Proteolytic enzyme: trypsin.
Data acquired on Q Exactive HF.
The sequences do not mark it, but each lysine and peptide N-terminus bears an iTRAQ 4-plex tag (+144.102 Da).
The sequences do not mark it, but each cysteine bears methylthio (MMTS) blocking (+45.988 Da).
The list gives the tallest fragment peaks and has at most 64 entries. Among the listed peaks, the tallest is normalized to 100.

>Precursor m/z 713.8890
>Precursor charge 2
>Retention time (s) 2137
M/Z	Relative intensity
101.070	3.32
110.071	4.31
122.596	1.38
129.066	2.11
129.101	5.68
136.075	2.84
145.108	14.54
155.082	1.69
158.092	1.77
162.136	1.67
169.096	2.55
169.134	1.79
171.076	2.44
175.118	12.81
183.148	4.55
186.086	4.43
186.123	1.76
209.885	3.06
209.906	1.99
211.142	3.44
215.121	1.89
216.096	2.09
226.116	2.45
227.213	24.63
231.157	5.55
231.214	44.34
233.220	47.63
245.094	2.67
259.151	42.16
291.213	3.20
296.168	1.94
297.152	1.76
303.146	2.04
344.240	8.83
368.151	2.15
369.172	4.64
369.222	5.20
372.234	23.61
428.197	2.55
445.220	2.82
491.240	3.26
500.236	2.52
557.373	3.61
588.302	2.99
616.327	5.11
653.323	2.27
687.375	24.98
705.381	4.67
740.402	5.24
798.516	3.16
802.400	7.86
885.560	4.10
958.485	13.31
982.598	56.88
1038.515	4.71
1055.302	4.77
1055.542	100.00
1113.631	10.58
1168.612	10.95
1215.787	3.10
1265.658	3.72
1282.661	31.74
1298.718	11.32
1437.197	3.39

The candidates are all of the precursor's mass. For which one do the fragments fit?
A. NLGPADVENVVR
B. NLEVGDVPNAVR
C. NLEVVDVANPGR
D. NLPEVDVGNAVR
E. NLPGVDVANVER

Chosen: E (NLPGVDVANVER). Matched b and y ions per candidate: 5 for A, 5 for B, 5 for C, 6 for D and 9 for E.

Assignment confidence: confident, 98%
Peak annotations:
  145.108 tag ion
  155.082 int. PG
  158.092 y1-NH3
  175.118 y1
  183.148 int. LP-CO
  186.086 int. AN
  211.142 int. LP
  231.157 a1
  259.151 b1
  344.240 a2
  369.172 int. PGVD
  372.234 b2
  588.302 y5
  687.375 y6
  705.381 precursor-NH3 2+
  740.402 b6
  802.400 y7
  958.485 y9
  1038.515 y10-NH3
  1055.542 y10